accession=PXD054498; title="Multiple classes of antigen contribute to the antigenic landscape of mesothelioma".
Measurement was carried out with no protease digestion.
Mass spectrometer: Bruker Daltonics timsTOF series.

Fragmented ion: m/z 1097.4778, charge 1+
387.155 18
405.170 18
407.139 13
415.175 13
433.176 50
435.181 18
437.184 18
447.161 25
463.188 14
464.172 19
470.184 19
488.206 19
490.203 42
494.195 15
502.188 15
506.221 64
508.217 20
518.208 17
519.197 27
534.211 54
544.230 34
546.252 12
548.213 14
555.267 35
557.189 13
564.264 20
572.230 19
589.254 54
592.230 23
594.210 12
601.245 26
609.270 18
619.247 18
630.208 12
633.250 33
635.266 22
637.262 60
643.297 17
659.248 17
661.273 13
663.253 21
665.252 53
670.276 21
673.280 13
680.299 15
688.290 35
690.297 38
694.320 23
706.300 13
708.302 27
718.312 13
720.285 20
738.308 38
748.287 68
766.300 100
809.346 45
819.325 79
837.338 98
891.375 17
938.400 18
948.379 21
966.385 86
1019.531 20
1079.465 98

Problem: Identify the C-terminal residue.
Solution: Leucine or isoleucine, i.e. L/I.

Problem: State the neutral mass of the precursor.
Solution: 1096.471 Da, calculated as (m/z − 1.00728) × 1.

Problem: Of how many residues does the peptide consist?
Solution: It has 10 residues.

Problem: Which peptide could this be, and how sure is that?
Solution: AEEGFMTAEL
Conf.: 99%
Other possibilities: n/a

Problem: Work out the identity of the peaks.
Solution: 433.176: int MTAE, 437.184: int GFMT, 506.221: a5+, 534.211: b5+, 546.252: y5-H2O+, 564.264: y5+, 637.262: a6+, 665.252: b6+, 738.308: a7+, 748.287: b7-H2O+, 766.300: b7+, 809.346: a8+, 819.325: b8-H2O+, 837.338: b8+, 948.379: b9-H2O+, 966.385: b9+, 1079.465: parent-H2O+